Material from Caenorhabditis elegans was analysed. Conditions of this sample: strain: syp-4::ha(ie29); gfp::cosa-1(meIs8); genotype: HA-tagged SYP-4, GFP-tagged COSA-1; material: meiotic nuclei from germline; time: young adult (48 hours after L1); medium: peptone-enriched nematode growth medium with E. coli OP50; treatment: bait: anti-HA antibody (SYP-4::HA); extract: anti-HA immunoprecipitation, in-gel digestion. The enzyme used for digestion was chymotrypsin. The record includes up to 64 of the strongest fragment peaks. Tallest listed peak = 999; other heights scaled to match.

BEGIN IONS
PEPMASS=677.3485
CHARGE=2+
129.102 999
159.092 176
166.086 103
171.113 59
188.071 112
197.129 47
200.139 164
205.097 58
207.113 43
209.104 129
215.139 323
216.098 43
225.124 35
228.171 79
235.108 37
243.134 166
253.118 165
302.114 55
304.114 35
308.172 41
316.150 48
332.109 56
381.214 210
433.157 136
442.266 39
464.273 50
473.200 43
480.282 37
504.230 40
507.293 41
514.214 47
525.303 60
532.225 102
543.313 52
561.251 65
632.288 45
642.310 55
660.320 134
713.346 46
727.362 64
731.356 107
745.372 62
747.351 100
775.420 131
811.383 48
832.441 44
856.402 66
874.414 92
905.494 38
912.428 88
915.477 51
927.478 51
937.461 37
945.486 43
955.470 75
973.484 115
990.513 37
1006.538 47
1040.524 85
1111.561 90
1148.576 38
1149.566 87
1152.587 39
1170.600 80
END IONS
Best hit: ELAKTSDEVKSF [confident]
Elemental formula: C59H96N14O22
Theoretical neutral mass: 1352.6824 Da
Error: +0.1 ppm
Bonds covered: 9 of 11
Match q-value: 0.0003
Neutral mass: 1352.682 Da
Order not shown by the fragments: E1-L2, S6-D7
Peak identities: 166.086: y_1, 215.139: a_2, 225.124: b_2-H2O, 235.108: y_2-H2O, 243.134: b_2, 253.118: y_2, 304.114: internal TSD, 332.109: internal SDE, 381.214: y_3, 433.157: internal TSDE, 442.266: b_4, 480.282: y_4, 525.303: b_5-H2O, 543.313: b_5, 727.362: b_7-H2O, 745.372: b_7, 811.383: y_7, 856.402: b_8-H2O, 874.414: b_8, 912.428: y_8, 945.486: a_9, 955.470: b_9-H2O, 973.484: b_9, 1040.524: y_9, 1111.561: y_10, 1170.600: b_11-H2O